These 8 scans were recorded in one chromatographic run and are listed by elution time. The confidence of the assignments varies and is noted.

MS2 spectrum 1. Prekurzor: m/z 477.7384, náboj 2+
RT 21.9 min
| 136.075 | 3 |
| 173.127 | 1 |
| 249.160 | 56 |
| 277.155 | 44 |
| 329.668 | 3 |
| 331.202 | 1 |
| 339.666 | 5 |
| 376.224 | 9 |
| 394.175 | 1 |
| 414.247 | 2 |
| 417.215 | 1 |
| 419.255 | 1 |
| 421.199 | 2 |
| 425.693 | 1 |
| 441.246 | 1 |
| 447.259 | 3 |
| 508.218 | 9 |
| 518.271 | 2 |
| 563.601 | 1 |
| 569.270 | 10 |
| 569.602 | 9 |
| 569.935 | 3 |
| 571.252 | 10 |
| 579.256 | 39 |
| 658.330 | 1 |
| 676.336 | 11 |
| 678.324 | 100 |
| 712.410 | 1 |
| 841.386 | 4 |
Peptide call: LYVANC[+57.0215]SK
Probability: 99%
Modified residues: carbamidomethylation on C6
Molecular formula: C41H67N11O13S
Share of listed intensity explained: 82%
Backbone bonds with an ion: 5 of 7
Taxon: Plasmodium falciparum
Residues whose order the peaks leave open: C6-K8
Peaks accounted for: 394.175 = y3+, 508.218 = y4+, 579.256 = y5+, 678.324 = y6+, 339.666 = y6++, 841.386 = y7+, 421.199 = y7++, 277.155 = b2+, 376.224 = b3+, 447.259 = b4+, 249.160 = a2+, 136.075 = immonium Y

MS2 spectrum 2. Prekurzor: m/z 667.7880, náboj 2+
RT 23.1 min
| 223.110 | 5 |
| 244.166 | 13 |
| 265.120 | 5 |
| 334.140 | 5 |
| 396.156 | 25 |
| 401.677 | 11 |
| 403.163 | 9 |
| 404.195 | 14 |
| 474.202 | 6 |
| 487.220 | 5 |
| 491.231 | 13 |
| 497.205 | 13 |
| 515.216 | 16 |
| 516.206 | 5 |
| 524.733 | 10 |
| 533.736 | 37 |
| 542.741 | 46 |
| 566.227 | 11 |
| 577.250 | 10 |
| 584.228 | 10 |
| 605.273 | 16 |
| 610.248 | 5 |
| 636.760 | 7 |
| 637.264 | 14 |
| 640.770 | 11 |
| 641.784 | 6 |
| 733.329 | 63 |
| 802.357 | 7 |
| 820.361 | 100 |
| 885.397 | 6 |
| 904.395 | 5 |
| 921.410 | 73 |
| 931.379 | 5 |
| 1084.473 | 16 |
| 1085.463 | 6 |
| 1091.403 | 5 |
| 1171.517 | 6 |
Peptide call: YSYTSAGNSC[+57.0215]PK
Probability: 98%
Modified residues: carbamidomethylation on C10
Molecular formula: C56H83N15O21S
Share of listed intensity explained: 81%
Backbone bonds with an ion: 8 of 11
Taxon: Plasmodium falciparum
Residues whose order the peaks leave open: Y1-S2, A6-G7, P11-K12
Peaks accounted for: 244.166 = y2+, 404.195 = y3+, 491.231 = y4+, 605.273 = y5+, 733.329 = y7+, 820.361 = y8+, 921.410 = y9+, 1084.473 = y10+, 542.741 = y10++, 515.216 = b4+, 931.379 = b9+, 1091.403 = b10+, 474.202 = y4-NH3+, 802.357 = y8-H2O+, 401.677 = y8-H2O++, 533.736 = y10-H2O++, 577.250 = y11-H2O++, 396.156 = b3-H2O+, 497.205 = b4-H2O+, 223.110 = a2+, 487.220 = a4+, 265.120 = int. YT

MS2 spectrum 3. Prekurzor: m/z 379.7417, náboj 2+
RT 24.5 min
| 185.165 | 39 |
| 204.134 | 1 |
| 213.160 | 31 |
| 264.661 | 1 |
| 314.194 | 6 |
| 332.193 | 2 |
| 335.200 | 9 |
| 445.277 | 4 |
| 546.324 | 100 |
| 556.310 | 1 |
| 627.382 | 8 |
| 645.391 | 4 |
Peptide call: IVTLQGK
Probability: 99%
Modified residues: none
Molecular formula: C34H63N9O10
Share of listed intensity explained: 95%
Backbone bonds with an ion: 5 of 6
Taxon: Plasmodium falciparum
Residues whose order the peaks leave open: G6-K7
Peaks accounted for: 204.134 = y2+, 332.193 = y3+, 445.277 = y4+, 546.324 = y5+, 645.391 = y6+, 213.160 = b2+, 264.661 = y5-H2O++, 627.382 = y6-H2O+, 314.194 = y6-H2O++, 185.165 = a2+

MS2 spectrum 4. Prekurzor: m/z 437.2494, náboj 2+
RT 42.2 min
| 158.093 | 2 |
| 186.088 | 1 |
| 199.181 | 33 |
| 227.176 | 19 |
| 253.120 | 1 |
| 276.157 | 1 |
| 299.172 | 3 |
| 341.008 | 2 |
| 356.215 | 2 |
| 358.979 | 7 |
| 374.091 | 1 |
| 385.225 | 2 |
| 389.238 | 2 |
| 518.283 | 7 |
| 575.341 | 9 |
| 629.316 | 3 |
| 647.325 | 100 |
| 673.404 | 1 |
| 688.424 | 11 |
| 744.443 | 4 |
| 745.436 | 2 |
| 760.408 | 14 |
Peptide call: LLEELEK
Probability: 99%
Modified residues: none
Molecular formula: C39H68N8O14
Share of listed intensity explained: 80%
Backbone bonds with an ion: 5 of 6
Residues whose order the peaks leave open: E6-K7
Peaks accounted for: 276.157 = y2+, 389.238 = y3+, 518.283 = y4+, 647.325 = y5+, 760.408 = y6+, 227.176 = b2+, 356.215 = b3+, 629.316 = y5-H2O+, 199.181 = a2+

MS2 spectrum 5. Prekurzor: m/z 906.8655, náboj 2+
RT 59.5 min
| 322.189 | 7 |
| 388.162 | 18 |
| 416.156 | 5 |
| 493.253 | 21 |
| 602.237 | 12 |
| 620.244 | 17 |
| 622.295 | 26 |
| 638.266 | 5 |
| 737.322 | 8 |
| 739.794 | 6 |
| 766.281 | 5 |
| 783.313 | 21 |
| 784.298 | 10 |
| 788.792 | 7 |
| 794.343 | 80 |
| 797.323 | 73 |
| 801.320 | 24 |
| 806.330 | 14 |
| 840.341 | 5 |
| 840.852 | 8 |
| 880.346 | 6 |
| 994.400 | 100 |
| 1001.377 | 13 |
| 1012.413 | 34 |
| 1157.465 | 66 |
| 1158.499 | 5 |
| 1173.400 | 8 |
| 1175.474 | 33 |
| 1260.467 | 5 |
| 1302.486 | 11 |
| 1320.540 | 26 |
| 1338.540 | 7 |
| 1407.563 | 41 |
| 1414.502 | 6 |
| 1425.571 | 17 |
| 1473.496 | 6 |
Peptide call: NSWSYYW[+31.9898]GDEGNFR
Probability: 90%
Modified residues: dioxidation on W7
Molecular formula: C82H101N21O27
Share of listed intensity explained: 87%
Backbone bonds with an ion: 10 of 13
Taxon: Plasmodium falciparum
Residues whose order the peaks leave open: N1-S2, G11-N12, F13-R14
Peaks accounted for: 322.189 = y2+, 493.253 = y4+, 622.295 = y5+, 737.322 = y6+, 794.343 = y7+, 1012.413 = y8+, 1175.474 = y9+, 1338.540 = y10+, 1425.571 = y11+, 806.330 = y12++, 388.162 = b3+, 801.320 = b6+, 994.400 = y8-H2O+, 1157.465 = y9-H2O+, 1320.540 = y10-H2O+, 1407.563 = y11-H2O+, 797.323 = y12-H2O++, 620.244 = b5-H2O+, 783.313 = b6-H2O+, 784.298 = b6-NH3+, 1001.377 = b7-H2O+

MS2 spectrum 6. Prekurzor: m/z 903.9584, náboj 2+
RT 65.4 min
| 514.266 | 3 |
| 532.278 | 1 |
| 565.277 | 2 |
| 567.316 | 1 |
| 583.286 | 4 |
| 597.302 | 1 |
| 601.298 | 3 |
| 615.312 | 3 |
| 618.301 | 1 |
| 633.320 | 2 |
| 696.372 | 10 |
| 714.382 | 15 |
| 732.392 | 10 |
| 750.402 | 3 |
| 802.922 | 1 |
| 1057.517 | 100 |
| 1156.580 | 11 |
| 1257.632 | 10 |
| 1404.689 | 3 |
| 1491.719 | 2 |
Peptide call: TTISFTVPDNLENEVK
Probability: 90%
Modified residues: none
Molecular formula: C79H127N19O29
Share of listed intensity explained: 78%
Backbone bonds with an ion: 7 of 15
Taxon: Plasmodium falciparum
Residues whose order the peaks leave open: P8-L11, E12-K16
Peaks accounted for: 618.301 = y5+, 1057.517 = y9+, 1156.580 = y10+, 1257.632 = y11+, 1404.689 = y12+, 1491.719 = y13+, 802.922 = y14++, 750.402 = b7+, 532.278 = b5-H2O+, 633.320 = b6-H2O+, 732.392 = b7-H2O+

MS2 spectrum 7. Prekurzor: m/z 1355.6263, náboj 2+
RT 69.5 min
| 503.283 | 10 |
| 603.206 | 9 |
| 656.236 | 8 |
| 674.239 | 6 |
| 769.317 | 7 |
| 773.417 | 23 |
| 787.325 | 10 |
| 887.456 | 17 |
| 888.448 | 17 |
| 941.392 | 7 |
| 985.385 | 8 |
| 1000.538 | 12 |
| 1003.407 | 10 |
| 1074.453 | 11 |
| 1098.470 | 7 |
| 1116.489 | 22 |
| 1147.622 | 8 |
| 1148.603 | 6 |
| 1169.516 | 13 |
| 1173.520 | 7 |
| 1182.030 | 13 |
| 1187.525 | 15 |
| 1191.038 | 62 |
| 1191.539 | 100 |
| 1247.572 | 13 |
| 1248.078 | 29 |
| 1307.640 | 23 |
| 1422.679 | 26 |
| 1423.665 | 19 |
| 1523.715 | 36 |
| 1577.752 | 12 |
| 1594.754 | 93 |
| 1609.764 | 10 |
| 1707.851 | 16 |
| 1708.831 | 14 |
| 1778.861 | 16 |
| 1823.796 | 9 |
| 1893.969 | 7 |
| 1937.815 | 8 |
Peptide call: none found

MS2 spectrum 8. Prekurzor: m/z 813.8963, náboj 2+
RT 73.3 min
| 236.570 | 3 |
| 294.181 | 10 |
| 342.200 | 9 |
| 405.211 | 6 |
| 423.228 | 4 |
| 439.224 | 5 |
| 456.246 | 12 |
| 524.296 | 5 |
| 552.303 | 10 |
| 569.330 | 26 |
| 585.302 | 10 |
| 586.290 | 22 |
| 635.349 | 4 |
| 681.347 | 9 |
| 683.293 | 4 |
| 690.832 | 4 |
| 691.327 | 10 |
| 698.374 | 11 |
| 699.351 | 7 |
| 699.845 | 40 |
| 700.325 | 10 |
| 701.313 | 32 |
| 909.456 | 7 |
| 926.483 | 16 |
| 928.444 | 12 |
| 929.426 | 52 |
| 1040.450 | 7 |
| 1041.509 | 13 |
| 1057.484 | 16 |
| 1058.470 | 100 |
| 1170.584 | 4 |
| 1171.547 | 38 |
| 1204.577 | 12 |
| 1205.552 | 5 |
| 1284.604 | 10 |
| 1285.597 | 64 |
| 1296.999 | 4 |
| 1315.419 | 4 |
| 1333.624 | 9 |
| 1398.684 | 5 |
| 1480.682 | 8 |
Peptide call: DLINLEDLDYQ[+0.9840]FK
Probability: 95%
Modified residues: deamidation on Q11
Molecular formula: C74H111N15O26
Share of listed intensity explained: 85%
Backbone bonds with an ion: 10 of 12
Taxon: Plasmodium falciparum
Residues whose order the peaks leave open: D1-L2, D7-L8
Peaks accounted for: 294.181 = y2+, 423.228 = y3+, 586.290 = y4+, 701.313 = y5+, 929.426 = y7+, 1058.470 = y8+, 1171.547 = y9+, 1285.597 = y10+, 1398.684 = y11+, 699.845 = y11++, 342.200 = b3+, 456.246 = b4+, 569.330 = b5+, 698.374 = b6+, 926.483 = b8+, 1041.509 = b9+, 1204.577 = b10+, 1333.624 = b11+, 1480.682 = b12+, 405.211 = y3-H2O+, 1040.450 = y8-H2O+, 690.832 = y11-H2O++, 691.327 = y11-NH3++, 439.224 = b4-NH3+, 552.303 = b5-NH3+, 681.347 = b6-NH3+, 909.456 = b8-NH3+

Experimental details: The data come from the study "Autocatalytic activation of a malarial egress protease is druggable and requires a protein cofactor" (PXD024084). This one is from Plasmodium falciparum 3D7. Experimental condition: material: schizonts (in human erythrocytes); extract: anti-HA immunoprecipitate, SDS-PAGE gel band; fraction: gel band A. Peptides were produced with trypsin as the protease. MS instrument: Orbitrap Fusion Lumos | fragmentation: CID.